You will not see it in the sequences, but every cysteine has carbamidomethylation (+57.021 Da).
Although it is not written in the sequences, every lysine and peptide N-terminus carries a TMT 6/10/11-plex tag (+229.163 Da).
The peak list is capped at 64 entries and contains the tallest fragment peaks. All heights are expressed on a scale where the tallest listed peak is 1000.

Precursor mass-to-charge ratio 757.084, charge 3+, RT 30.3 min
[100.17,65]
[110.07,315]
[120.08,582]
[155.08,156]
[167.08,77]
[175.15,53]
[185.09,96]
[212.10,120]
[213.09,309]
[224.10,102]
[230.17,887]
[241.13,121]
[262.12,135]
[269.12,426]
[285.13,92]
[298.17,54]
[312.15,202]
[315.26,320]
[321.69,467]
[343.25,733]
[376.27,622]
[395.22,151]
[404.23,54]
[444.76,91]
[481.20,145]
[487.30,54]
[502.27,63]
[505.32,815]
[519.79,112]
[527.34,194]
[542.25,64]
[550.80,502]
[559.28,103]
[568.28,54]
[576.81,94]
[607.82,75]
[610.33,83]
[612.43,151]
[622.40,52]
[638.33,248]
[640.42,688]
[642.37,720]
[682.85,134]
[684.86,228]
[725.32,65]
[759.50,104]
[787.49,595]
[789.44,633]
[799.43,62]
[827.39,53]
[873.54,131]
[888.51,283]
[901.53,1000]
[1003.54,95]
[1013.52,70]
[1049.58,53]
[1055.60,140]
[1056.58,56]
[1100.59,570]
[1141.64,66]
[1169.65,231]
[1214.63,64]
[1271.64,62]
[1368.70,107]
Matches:
  LPSLFNPGNPDVFHEK (very high)
Molecular formula: C100[13C]8H163N23[15N]2O28 | Share of listed intensity explained: 89% | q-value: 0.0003 | Source protein: Conserved oligomeric Golgi complex subunit 2 (COG2, A0A8V0XVQ4) | Position in protein: 328-343 | Taxon: Gallus gallus | Order not shown by the fragments: P2-S3, P7-G8
Marked peaks: b6 901.53, cleaved tag 230.17, y2 505.32, b1 343.25, y3 642.37, b4 640.42, y4 789.44, y1 376.27, b5 787.49, imm(F) 120.08, y7 1100.59, y7^2 550.80, y3^2 321.69, int NPG 269.12, a1 315.26, imm(H) 110.07, int PD 213.09, y5 888.51, b9 1169.65, y10^2 684.86, int PDV 312.15, b3 527.34, int PG 155.08, a4 612.43, y4^2 395.22, int PGNPD 481.20, b8 1055.60, int FN 262.12, a6 873.54, int NP 212.10, y10 1368.70, a5 759.50, int PSLFN 559.28, int PS 185.09, y6 1003.54, int FH 285.13, y5^2 444.76, int PS-H2O 167.08, y8^2 607.82, int PDVFHE 725.32, y8 1214.63, y6^2 502.27, int PSL 298.17, y2-H2O 487.30, b4-H2O 622.40

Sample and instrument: The sample analysed here came from Gallus gallus. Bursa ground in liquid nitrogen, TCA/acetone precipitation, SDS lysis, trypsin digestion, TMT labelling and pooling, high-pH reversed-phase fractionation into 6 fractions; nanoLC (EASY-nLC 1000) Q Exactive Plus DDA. Recorded for this sample: strain: specific-pathogen-free chicken; material: bursa of Fabricius; fraction: 8. The sample was digested using trypsin. Note that the data were acquired on Q Exactive Plus with HCD fragmentation.